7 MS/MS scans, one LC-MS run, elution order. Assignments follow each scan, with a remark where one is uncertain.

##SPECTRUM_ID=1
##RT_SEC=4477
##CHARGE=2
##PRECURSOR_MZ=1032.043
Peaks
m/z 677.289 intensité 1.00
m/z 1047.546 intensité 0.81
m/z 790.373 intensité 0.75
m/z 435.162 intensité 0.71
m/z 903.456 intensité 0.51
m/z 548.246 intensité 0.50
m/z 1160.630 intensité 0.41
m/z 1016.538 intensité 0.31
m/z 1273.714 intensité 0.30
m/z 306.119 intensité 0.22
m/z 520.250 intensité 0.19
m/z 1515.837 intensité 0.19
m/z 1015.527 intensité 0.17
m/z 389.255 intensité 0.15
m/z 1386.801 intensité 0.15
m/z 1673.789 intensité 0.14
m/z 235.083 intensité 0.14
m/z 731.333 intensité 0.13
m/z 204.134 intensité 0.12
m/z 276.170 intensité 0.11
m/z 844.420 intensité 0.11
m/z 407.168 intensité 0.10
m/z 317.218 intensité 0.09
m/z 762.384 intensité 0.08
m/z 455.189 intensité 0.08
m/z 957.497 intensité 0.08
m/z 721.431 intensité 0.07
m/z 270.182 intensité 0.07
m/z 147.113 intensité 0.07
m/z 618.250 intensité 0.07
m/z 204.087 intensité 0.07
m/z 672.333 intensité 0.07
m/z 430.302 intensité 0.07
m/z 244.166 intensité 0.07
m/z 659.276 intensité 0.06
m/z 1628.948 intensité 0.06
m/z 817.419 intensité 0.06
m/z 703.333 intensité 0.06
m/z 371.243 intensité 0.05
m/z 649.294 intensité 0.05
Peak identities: 147.11: y1 +K; 204.13: y2 +G; 317.22: y3 +L; 430.30: y4 +L; 721.43: y6 +QY; 1047.55: y9 +PND; 1160.63: y10 +L; 1273.71: y11 +I; 1386.80: y12 +I; 1515.84: y13 +E; 235.08: b2 +HN(-nh3); 306.12: b3 +A; 435.16: b4 +E; 548.25: b5 +I; 677.29: b6 +E; 790.37: b7 +I; 903.46: b8 +I; 1016.54: b9 +L; 659.28: b6-H2O; 407.17: a4; 520.25: a5; 649.29: a6; 455.19: int(PNDQ); 618.25: int(PNDQY); 731.33: int(PNDQYL)
Rank 1: HN(-nh3)AEIEIILPNDQYLLGK 75%
Neutral mass: 2062.071 Da

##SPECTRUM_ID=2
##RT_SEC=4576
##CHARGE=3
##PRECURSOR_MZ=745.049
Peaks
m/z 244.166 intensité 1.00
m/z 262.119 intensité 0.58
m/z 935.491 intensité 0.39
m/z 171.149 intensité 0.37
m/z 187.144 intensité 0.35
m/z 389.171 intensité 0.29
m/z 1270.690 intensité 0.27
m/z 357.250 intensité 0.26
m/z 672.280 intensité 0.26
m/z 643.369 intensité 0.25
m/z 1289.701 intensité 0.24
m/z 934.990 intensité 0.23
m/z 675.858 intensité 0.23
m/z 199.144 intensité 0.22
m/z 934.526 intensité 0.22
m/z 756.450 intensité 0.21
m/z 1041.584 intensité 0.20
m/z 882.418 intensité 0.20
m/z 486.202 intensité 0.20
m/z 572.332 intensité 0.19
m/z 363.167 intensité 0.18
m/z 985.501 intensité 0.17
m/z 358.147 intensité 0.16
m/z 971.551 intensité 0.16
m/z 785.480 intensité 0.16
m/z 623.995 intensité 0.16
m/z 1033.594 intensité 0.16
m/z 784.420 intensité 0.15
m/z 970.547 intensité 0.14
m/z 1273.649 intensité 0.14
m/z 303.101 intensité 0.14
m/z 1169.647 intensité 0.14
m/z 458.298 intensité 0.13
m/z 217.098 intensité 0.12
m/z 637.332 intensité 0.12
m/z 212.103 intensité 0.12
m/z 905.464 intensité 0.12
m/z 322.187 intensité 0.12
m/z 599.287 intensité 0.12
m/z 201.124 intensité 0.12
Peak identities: 784.42: y6; 675.86: y11++; 672.28: b7; 882.42: b9 +PI
Rank 1: SPLGDSDPIPNQNLVEYVFK with an M+1 precursor 45%
Neutral mass: 2232.125 Da (M+1 peak)

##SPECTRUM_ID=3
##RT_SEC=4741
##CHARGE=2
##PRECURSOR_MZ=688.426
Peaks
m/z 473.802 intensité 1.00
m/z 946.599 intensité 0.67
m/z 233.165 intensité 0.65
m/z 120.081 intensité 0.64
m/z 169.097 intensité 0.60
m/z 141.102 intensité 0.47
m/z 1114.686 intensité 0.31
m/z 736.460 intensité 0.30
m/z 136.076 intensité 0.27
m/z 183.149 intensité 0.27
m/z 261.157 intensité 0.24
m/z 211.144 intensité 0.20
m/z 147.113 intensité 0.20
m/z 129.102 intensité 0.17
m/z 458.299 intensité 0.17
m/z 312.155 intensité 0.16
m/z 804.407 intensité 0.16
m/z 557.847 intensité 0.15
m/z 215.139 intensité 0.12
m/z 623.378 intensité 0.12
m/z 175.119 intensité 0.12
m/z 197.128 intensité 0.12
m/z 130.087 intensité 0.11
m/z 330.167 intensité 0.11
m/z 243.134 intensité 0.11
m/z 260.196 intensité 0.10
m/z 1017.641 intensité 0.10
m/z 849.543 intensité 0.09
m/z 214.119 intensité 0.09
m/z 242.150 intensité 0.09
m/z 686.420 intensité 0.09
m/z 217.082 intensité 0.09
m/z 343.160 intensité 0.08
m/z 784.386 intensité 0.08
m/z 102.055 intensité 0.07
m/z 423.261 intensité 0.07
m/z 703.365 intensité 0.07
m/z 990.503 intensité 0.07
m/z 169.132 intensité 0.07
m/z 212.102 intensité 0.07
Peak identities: 147.11: y1 +K; 260.20: y2 +L; 423.26: y3 +Y; 623.38: y5 +SI; 736.46: y6 +L; 849.54: y7 +I; 946.60: y8 +P; 473.80: y8++; 1017.64: y9 +A; 1114.69: y10 +P; 557.85: y10++; 261.16: b2 +LF; 129.10: y1-H2O; 130.09: y1-NH3; 233.17: a2; 141.10: int(PA-CO); 169.10: int(PA); 183.15: int(PI-CO); 211.14: int(PI); 120.08: immonium F; 136.08: immonium Y
Rank 1: LFPAPILSIYLK with an M+1 precursor 99%
Elemental formula: C70H111N13O15
Backbone bonds with an ion: 9 of 11
Source protein: O-acyltransferase WSD1 C-terminal domain-containing protein (PSYICH_LOCUS1727, A0A9P0CKG6)
Neutral mass: 1374.837 Da (M+1 peak)

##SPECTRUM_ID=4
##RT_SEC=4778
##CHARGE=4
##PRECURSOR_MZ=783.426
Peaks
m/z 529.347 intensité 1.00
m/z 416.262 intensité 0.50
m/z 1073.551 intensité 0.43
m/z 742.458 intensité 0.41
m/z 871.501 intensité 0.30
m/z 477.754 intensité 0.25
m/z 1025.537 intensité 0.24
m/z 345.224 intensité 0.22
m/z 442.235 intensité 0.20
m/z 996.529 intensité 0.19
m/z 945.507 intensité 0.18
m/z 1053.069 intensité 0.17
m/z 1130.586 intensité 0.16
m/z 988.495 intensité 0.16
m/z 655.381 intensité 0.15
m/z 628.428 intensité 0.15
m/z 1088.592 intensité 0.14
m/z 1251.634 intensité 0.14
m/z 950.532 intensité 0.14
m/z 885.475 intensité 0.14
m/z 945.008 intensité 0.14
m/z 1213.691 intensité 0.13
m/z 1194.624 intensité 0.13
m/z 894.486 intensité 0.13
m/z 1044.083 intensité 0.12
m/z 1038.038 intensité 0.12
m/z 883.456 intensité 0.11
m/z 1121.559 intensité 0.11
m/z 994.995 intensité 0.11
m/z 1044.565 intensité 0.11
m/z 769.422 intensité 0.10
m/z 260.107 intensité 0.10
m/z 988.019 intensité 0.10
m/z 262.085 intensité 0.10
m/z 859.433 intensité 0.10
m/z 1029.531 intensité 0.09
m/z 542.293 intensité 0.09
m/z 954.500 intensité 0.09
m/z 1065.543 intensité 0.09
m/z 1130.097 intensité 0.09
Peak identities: 345.22: y3 +GIR; 416.26: y4 +A; 529.35: y5 +I; 742.46: y7 +NV; 871.50: y8 +E; 1213.69: y12; 996.53: y19++; 1053.07: y20++ +I; 1088.59: y21++ +A; 542.29: b5; 655.38: b6 +L; 769.42: b7 +N; 883.46: b8 +N; 442.24: b8++; 954.50: b9 +A; 477.75: b9++; 1025.54: b10 +A; 1038.04: b20++; 1073.55: b21++ +A; 1130.10: b22++ +I; 1251.63: b24++ +EN; 988.02: y19-NH3++; 1044.57: y20-NH3++
Rank 1: NKLDALNNAAIEEVNGHLSAAIENVIAGIR with an M+1 precursor 99%
Elemental formula: C134H225N41O45
Backbone bonds with an ion: 16 of 29
Source protein: 4-alpha-glucanotransferase (PSYICH_LOCUS3778, A0A9P0G975)
Neutral mass: 3129.675 Da (M+1 peak)

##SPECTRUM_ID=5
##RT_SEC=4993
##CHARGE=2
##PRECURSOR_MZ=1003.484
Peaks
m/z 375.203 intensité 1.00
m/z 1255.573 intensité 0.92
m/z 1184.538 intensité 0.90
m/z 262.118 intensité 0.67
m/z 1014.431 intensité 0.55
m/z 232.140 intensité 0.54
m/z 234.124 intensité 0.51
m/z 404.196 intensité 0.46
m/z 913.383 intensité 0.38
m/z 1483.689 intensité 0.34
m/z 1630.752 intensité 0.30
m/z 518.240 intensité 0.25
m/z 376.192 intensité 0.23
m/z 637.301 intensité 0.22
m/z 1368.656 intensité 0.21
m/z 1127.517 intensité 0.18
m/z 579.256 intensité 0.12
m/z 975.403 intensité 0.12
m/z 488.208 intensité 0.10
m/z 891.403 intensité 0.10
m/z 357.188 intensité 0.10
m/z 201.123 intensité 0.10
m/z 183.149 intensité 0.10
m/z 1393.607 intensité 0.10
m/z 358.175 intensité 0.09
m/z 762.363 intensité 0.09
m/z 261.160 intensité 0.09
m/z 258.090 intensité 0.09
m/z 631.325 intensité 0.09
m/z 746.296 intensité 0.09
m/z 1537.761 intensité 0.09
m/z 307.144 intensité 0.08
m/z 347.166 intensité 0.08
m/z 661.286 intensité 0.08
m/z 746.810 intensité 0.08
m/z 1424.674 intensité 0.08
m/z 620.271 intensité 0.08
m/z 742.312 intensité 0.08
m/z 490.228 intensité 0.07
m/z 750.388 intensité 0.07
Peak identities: 232.14: y2 +GR; 347.17: y3 +D; 579.26: y5 +TM; 742.31: y6 +Y; 913.38: y8 +GN; 1014.43: y9 +T; 1127.52: y10 +L; 1184.54: y11 +G; 1255.57: y12 +A; 1368.66: y13 +I; 1483.69: y14 +D; 1630.75: y15 +F; 262.12: b2 +NF; 375.20: b3 +L; 637.30: b5 +FD; 750.39: b6 +I; 357.19: b3-H2O; 358.18: b3-NH3; 620.27: b5-NH3; 234.12: a2; 261.16: int(FL)
Rank 1: NFLFDIAGLTGNYTMDGR with an M+1 precursor 99%
Elemental formula: C89H133N23O28S
Backbone bonds with an ion: 13 of 17
Source protein: GMP synthase (glutamine-hydrolyzing) (PSYICH_LOCUS12116, A0A9P0D1R1)
Neutral mass: 2004.953 Da (M+1 peak)

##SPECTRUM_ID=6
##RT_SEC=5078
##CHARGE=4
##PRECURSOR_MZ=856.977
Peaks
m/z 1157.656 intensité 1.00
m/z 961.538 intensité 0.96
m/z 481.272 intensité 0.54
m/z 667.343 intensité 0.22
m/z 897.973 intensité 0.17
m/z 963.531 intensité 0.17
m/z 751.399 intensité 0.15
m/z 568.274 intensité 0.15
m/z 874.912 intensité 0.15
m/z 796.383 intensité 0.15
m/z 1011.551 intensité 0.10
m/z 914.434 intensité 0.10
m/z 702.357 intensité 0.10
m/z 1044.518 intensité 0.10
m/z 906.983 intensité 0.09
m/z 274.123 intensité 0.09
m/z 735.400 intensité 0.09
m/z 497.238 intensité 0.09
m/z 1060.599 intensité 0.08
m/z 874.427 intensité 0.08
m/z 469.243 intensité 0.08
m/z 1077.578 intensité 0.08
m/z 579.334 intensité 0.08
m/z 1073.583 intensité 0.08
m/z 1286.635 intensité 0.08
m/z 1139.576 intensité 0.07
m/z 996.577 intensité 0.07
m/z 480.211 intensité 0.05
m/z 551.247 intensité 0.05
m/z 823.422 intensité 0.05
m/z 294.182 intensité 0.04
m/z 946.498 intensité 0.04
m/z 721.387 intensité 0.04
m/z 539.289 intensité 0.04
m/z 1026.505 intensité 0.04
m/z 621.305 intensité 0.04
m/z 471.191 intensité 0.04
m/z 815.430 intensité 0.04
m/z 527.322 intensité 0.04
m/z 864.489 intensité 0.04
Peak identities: 751.40: y6; 864.49: y7 +I; 961.54: y8 +P; 481.27: y8++; 1060.60: y9 +V; 1157.66: y10 +P; 579.33: y10++; 497.24: b5; 568.27: b6 +A; 667.34: b7 +V; 796.38: b8 +E; 1044.52: b10 +FT; 1286.64: b12 +IE; 906.98: b17++; 963.53: b18++ +I; 996.58: y18-NH3++; 480.21: b5-NH3; 551.25: b6-NH3; 1026.51: b10-H2O; 1139.58: b11-H2O; 897.97: b17-H2O++; 1011.55: b19-NH3++; 469.24: a5; 294.18: int(PVP)
Rank 1: NPDGLAVEFTIEKPTLSILNLPVPIEAQYIK with an M+2 precursor 80% or NPDGLAVEFTIEKPTLSILN(deam)LPVPIEAQYIK with an M+1 precursor 10%
Source protein: Uncharacterized protein (PSYICH_LOCUS8387, A0A9P0D1C8)
Neutral mass: 3423.879 Da (M+2 peak)

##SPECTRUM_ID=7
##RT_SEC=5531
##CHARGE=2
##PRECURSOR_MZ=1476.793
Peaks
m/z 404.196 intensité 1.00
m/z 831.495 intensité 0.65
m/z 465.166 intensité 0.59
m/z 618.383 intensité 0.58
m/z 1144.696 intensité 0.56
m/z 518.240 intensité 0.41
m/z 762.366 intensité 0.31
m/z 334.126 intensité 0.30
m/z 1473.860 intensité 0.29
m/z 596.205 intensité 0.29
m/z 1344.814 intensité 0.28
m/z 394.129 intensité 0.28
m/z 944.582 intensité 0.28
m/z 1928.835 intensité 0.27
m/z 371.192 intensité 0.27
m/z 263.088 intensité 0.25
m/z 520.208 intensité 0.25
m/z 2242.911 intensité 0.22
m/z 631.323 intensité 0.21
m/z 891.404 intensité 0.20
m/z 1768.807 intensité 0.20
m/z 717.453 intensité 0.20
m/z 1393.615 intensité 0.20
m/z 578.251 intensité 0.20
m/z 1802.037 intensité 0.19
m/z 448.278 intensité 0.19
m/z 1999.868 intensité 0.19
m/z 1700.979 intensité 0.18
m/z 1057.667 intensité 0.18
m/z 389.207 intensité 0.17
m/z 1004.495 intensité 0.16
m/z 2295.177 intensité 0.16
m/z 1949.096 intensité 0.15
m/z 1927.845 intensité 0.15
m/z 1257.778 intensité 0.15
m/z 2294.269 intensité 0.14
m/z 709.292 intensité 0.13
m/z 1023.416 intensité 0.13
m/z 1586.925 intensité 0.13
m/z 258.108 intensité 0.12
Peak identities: 448.28: y4; 618.38: y6 +GL; 717.45: y7 +V; 831.50: y8 +N; 944.58: y9 +I; 1057.67: y10 +L; 1144.70: y11 +S; 1257.78: y12 +L; 1344.81: y13 +S; 1473.86: y14 +E; 1586.93: y15 +L; 1700.98: y16 +N; 1802.04: y17 +T; 1949.10: y18 +F; 389.21: b4; 258.11: b3-H2O; 371.19: b4-H2O
Rank 1: STSIVGLTDEFTNLESLSLINVGLTSLK with an M+1 precursor 99%
Elemental formula: C130H219N31O46
Backbone bonds with an ion: 15 of 27
Source protein: Acidic leucine-rich nuclear phosphoprotein 32 family member A (PSYICH_LOCUS9993, A0A9P0CW94)
Neutral mass: 2951.571 Da (M+1 peak)

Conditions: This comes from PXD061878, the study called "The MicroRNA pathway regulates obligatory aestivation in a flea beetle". Sampled organism(s): Psylliodes chrysocephalus. The sample: material: whole body, adult females (pool of 4). Enzymatic digestion was performed using trypsin. Instrument used: Q Exactive. Fragmentation used: HCD.